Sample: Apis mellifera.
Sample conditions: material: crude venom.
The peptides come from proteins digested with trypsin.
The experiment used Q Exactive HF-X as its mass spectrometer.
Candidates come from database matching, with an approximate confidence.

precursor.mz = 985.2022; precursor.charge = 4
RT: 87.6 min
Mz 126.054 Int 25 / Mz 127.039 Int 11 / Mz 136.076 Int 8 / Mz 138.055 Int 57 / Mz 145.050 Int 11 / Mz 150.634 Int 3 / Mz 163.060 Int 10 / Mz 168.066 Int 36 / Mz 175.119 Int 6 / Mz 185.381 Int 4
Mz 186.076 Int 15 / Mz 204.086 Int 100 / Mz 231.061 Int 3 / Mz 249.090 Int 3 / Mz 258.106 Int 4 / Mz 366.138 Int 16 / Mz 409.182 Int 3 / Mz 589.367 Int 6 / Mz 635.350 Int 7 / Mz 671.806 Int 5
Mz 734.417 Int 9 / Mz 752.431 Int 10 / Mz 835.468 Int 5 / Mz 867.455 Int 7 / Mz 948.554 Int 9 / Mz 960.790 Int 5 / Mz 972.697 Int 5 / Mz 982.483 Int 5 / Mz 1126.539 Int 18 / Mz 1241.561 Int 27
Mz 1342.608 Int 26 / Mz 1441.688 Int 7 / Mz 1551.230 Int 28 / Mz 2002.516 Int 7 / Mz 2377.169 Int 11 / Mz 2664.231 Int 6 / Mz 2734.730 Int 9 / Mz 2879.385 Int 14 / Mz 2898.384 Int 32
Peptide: IIDGHVVTINETTYTDGSDDYSTLIR, glycosylated (about 1038 Da of glycan, composition uncertain), taking the precursor as the M+1 isotope peak
Match probability: 90%
Other contenders: none
Neutral mass: 3936.780 Da
Identified fragments: [(175.119, "y1"), (589.367, "y5"), (752.431, "y6"), (867.455, "y7"), (982.483, "y8"), (1126.539, "y10"), (1241.561, "y11"), (1342.608, "y12"), (671.806, "y12++"), (635.350, "b6"), (734.417, "b7"), (835.468, "b8"), (948.554, "b9"), (138.055, "HexNAc fragment oxonium"), (168.066, "HexNAc-2H2O oxonium"), (186.076, "HexNAc-H2O oxonium"), (204.086, "HexNAc oxonium"), (366.138, "HexHexNAc oxonium"), (1551.230, "Y1++"), (2898.384, "Y0"), (231.061, "internal DD"), (409.182, "internal DGHV"), (136.076, "immonium Y")]